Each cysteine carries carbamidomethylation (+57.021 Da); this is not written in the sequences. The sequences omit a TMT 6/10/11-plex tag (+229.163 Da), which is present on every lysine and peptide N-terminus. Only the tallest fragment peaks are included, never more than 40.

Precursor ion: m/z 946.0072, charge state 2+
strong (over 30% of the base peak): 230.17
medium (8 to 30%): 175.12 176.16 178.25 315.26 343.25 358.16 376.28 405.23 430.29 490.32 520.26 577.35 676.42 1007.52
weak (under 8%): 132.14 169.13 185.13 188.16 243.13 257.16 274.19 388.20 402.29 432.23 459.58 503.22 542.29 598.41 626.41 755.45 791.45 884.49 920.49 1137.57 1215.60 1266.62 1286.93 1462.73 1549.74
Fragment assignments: 376.28 is y1 +K, 490.32 is y2 +N, 577.35 is y3 +S, 676.42 is y4 +V, 791.45 is y5 +D, 920.49 is y6 +E, 1007.52 is y7 +S, 343.25 is b1 +I, 430.29 is b2 +S, 626.41 is b4 +PV, 755.45 is b5 +E, 884.49 is b6 +E, 1215.60 is b9 +SED, 315.26 is a1, 402.29 is a2, 598.41 is a4, 358.16 is internal VEE, 230.17 is tag ion
ID: ISPVEESEDVSNK - 99%
Formula: C75[13C]8H137N17[15N]2O30
Calculated monoisotopic mass: 1889.9988 Da
Mass error: +0.6 ppm
Share of listed intensity explained: 66%
Backbone bonds with an ion: 11 of 12
Source protein: Syndecan-4 (SDC4, P31431)
Protein positions: 116-128
Protein's organism: Homo sapiens
Measured neutral mass: 1890.000 Da
Order not shown by the fragments: P3-V4

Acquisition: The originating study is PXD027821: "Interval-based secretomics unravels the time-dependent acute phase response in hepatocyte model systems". Organism of origin: Homo sapiens. Sample details: material: secretome (cell culture supernatant). Cleaved with trypsin. Spectra were acquired on Q Exactive.